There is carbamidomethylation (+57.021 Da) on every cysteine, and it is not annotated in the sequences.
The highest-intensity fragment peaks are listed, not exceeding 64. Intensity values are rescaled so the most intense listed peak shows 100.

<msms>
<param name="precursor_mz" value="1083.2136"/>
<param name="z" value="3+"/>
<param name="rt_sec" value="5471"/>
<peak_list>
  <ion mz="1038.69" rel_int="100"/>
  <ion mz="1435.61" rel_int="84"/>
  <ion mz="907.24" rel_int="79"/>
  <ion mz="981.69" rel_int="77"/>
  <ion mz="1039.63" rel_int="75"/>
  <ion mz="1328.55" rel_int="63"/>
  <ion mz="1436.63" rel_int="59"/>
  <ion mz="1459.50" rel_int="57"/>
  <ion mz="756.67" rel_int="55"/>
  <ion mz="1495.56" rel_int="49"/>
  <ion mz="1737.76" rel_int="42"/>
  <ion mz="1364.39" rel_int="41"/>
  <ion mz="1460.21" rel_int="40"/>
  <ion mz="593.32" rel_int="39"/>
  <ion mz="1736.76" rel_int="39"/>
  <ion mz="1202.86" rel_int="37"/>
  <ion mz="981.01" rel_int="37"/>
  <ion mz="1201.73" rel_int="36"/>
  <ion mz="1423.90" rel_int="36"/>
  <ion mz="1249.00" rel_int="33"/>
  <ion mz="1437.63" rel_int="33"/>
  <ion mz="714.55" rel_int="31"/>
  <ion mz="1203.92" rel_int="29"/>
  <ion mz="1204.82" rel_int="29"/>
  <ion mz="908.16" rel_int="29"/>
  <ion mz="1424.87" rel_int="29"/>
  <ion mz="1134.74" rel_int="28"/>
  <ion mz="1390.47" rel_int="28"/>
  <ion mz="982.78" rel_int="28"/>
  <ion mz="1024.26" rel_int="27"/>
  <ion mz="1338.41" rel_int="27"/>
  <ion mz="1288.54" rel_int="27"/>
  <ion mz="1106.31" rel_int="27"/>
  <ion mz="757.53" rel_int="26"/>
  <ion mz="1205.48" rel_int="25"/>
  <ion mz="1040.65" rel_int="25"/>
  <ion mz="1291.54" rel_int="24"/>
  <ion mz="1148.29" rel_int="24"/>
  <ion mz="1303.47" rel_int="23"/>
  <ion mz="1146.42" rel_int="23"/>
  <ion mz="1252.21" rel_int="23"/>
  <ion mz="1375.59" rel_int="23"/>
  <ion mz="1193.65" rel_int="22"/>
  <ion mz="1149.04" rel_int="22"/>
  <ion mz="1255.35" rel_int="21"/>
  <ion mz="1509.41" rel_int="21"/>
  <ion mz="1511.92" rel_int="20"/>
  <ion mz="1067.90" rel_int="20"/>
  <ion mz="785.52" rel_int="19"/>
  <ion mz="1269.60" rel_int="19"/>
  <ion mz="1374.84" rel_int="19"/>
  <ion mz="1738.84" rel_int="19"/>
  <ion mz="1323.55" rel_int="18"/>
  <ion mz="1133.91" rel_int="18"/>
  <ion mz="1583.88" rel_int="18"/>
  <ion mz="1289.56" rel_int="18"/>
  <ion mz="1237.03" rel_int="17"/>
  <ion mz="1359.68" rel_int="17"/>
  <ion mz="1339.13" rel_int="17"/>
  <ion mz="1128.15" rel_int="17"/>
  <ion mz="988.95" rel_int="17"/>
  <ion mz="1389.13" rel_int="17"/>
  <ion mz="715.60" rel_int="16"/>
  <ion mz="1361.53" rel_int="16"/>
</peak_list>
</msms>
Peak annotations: y8 714.55 | y9 +A 785.52 | y11 +PV 981.69 | y12 +G 1038.69 | y13 +Y 1201.73 | y17 1511.92 | y17^2 756.67 | y20^2 +PGF 907.24 | y21^2 +F 981.01 | y27^2 1328.55 | b6 593.32 | b12 1288.54 | b13 +F 1435.61 | b16 +PGF 1736.76 | b19^2 +PAA 988.95 | b20^2 +A 1024.26 | b26^2 1303.47 | b27^2 +A 1339.13 | b29^2 +AV 1423.90 | b30^2 +A 1459.50 | y8 iso1 715.60 | y11 iso1 982.78 | y12 iso1 1039.63 | b12 iso1 1289.56 | b13 iso1 1436.63 | b16 iso1 1737.76
Assignment: GYPGFAPSYGYQFPGFPAAAYGPVAAAAVAAAR[+14.0157]
Certainty: 90%
Modified residues: methylation on R33
Formula: C156H215N37O40
Precursor mass error: +8.1 ppm
Intensity explained: 54%
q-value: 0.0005
Protein match: RNA-binding protein Musashi homolog 2 (MSI2, Q96DH6)
Stretches of unproven order: G1-A6, P7-Q12, P14-F16, P17-A19, P23-V24, A28-V29, A31-R33

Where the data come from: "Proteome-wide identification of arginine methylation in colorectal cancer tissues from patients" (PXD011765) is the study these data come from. Organism(s): Homo sapiens. Recorded for this sample: material: colon tumour tissue, pooled from 10 patients; clinical group: colorectal cancer stage II and III. Digestion enzyme: trypsin. Fragmentation: CID; instrument: LTQ Orbitrap Velos. Expect fragment mass errors of up to 0.5 m/z.